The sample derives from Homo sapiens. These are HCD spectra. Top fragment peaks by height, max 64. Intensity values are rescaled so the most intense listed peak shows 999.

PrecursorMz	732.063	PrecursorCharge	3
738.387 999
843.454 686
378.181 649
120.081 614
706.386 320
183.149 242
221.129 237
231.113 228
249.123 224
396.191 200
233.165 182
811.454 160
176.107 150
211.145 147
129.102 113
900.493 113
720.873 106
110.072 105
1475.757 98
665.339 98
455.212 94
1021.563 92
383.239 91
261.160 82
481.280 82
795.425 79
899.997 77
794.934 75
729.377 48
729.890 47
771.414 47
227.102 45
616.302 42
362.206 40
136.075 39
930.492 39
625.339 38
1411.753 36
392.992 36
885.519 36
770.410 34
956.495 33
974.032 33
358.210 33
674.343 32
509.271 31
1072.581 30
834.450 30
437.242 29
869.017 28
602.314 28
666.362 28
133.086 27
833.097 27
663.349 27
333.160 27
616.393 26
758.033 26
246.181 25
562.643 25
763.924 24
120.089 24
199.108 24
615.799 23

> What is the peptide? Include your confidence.
FTFLPLPEIDHIM(ox)QLHVK [99%]

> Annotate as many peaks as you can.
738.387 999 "y12++"
843.454 686 "y14++"
378.181 649 "b3-H2O"
120.081 614 "Imm-F"
706.386 320 "y12-CH4SO++"
183.149 242 "internal-LP-CO"
221.129 237 "a2"
231.113 228 "b2-H2O"
249.123 224 "b2"
396.191 200 "b3"
233.165 182 "internal-FL-CO"
811.454 160 "y14-CH4SO++"
176.107 150 "?"
211.145 147 "internal-LP"
129.102 113 "y1-H2O"
900.493 113 "y15++ M+1"
720.873 106 "?"
110.072 105 "Imm-H"
1475.757 98 "y12"
665.339 98 "?"
455.212 94 "internal-PEID"
1021.563 92 "y8"
383.239 91 "y3"
261.160 82 "internal-FL"
481.280 82 "a4"
795.425 79 "?"
899.997 77 "y15++"
794.934 75 "y13++"
729.377 48 "y12-H2O++"
729.890 47 "?"
771.414 47 "y6"
227.102 45 "internal-PE"
616.302 42 "?"
362.206 40 "internal-TFL"
136.075 39 "?"
930.492 39 "?"
625.339 38 "y10++"
1411.753 36 "?"
392.992 36 "?"
885.519 36 "?"
770.410 34 "?"
956.495 33 "?"
974.032 33 "?"
358.210 33 "internal-FLP"
674.343 32 "?"
509.271 31 "b4"
1072.581 30 "y9-CH4SO"
834.450 30 "y14-H2O++"
437.242 29 "?"
869.017 28 "?"
602.314 28 "?"
666.362 28 "?"
133.086 27 "?"
833.097 27 "?"
663.349 27 "?"
333.160 27 "?"
616.393 26 "?"
758.033 26 "?"
246.181 25 "y2"
562.643 25 "?"
763.924 24 "?"
120.089 24 "?"
199.108 24 "internal-PE-CO"
615.799 23 "?"

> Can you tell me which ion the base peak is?
mz=738.387; ion=y12++; description=the last 12 residues (PEIDHIMQLHVK), charge 2+